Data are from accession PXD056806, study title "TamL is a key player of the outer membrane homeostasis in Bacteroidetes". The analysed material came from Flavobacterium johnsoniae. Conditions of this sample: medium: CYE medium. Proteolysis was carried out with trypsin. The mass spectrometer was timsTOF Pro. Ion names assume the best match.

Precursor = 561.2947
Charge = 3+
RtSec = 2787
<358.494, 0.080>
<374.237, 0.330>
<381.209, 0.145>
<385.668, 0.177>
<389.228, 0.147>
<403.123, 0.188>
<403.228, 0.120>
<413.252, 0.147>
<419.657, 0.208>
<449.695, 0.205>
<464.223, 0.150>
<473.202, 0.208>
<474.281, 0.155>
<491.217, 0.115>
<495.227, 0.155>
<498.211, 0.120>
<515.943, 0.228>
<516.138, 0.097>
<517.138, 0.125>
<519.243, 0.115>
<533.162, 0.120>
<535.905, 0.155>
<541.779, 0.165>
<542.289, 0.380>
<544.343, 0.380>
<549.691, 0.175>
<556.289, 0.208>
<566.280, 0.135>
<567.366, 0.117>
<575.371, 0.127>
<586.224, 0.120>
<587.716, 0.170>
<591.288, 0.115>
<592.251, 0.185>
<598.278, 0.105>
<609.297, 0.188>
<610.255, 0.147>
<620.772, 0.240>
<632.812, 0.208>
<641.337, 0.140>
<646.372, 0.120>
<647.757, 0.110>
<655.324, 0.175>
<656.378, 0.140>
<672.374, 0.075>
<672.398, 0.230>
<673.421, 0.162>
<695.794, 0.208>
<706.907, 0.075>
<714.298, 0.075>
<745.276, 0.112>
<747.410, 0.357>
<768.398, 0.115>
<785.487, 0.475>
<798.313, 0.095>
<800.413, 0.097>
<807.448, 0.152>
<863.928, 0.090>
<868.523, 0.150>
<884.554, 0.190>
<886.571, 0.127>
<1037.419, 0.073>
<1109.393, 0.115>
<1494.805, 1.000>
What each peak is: 374.237 y3+ +INK, 544.343 y5+ +GL, 672.398 y6+ +Q, 785.487 y7+ +L, 884.554 y8+ +V, 747.410 y13++, 542.289 y14+++ +M, 533.162 b5+, 798.313 b7+ +KH, 598.278 b11++, 768.398 b14++ +LIN, 516.138 b5-NH3+, 495.227 int(NDKH)
Possible sequences:
* GMDNDKHVLQGLINK | 99%
Chemical formula: C71H120N22O23S; Error: +0.3 ppm